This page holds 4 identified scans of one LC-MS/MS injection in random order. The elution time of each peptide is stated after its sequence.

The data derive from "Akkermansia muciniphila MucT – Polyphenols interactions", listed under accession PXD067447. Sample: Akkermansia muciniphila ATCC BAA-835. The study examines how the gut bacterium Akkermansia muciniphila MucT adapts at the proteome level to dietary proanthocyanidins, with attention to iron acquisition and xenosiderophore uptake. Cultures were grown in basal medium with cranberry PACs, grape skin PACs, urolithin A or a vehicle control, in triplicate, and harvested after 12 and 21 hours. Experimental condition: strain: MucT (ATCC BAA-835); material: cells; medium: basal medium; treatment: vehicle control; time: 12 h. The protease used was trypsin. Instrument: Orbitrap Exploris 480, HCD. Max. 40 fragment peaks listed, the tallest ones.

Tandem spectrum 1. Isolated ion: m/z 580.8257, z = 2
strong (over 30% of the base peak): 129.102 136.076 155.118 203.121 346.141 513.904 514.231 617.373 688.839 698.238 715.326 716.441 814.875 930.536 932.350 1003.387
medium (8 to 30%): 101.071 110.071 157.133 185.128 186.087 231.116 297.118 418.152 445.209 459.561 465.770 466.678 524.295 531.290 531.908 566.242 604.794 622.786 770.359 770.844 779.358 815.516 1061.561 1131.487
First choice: VMDVVSNLRK
Assignment confidence: very high
Peaks accounted for: 129.102 = y1-H2O; 203.121 = a2; 231.116 = b2; 346.141 = b3; 445.209 = b4; 465.770 = y8++; 531.290 = y9++; 617.373 = y5; 716.441 = y6; 815.516 = y7; 930.536 = y8; 1061.561 = y9
Elution time: 19.5 minutes

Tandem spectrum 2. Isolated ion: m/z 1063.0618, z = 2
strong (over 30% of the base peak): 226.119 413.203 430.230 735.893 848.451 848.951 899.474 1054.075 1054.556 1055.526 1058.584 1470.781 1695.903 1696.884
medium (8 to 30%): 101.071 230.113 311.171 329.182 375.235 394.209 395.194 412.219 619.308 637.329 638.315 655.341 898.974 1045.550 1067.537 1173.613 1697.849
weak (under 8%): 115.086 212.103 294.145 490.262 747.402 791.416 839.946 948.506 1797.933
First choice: QTVTPQPTVDPLTKEDISR
Assignment confidence: very high
Peaks accounted for: 101.071 = a1; 212.103 = b2-H2O; 226.119 = int(PQ); 230.113 = b2; 311.171 = b3-H2O; 329.182 = b3; 375.235 = y3; 412.219 = b4-H2O; 413.203 = b4-NH3; 430.230 = b4; 490.262 = y4; 619.308 = y5; 637.329 = b6-H2O; 638.315 = b6-NH3; 655.341 = b6; 735.893 = y13++; 747.402 = y6; 791.416 = y14-NH3++; 848.451 = y7; 898.974 = y16++; 899.474 = y16++ M+1; 948.506 = y17++; 1054.556 = parent-NH3++; 1058.584 = y9; 1067.537 = b10; 1173.613 = y10; 1470.781 = y13; 1695.903 = y15
Elution time: 23.4 minutes

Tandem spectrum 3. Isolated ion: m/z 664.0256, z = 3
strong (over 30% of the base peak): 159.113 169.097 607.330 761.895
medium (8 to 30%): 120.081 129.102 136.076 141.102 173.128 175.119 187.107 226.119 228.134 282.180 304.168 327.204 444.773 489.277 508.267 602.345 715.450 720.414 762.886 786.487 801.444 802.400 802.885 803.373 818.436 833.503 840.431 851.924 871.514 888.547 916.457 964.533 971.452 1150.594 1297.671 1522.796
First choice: SVPAIPQFGEMLLPHTPR
Assignment confidence: very high
Peaks accounted for: 120.081 = imm(F); 159.113 = a2; 169.097 = b2-H2O; 175.119 = y1; 187.107 = b2; 226.119 = int(PQ); 282.180 = int(PAI); 304.168 = y5++; 607.330 = y5; 720.414 = y6; 761.895 = y13++; 818.436 = y14++; 833.503 = y7; 964.533 = y8; 1150.594 = y10; 1297.671 = y11
Elution time: 40.9 minutes

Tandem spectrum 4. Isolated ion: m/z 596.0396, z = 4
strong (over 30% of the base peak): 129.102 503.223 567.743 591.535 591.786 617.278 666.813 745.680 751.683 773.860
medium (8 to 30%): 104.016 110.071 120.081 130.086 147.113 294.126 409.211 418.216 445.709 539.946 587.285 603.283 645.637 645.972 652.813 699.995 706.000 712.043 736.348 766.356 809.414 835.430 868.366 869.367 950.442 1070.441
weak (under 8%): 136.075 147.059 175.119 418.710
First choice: FREREGDDEVVVDTMRYHK
Assignment confidence: very high
Peaks accounted for: 110.071 = imm(H); 120.081 = imm(F); 129.102 = y1-H2O; 130.086 = y1-NH3; 136.075 = imm(Y); 147.113 = y1; 409.211 = y6-H2O++; 418.216 = y6++; 445.709 = b7++; 503.223 = b8++; 567.743 = b9++; 591.535 = parent-H2O++++; 591.786 = parent-NH3++++; 617.278 = b10++; 645.637 = b16+++; 645.972 = b16+++ M+1; 666.813 = b11++; 699.995 = b17+++; 745.680 = b18+++; 773.860 = b13++; 835.430 = y6; 950.442 = y7
Elution time: 18.5 minutes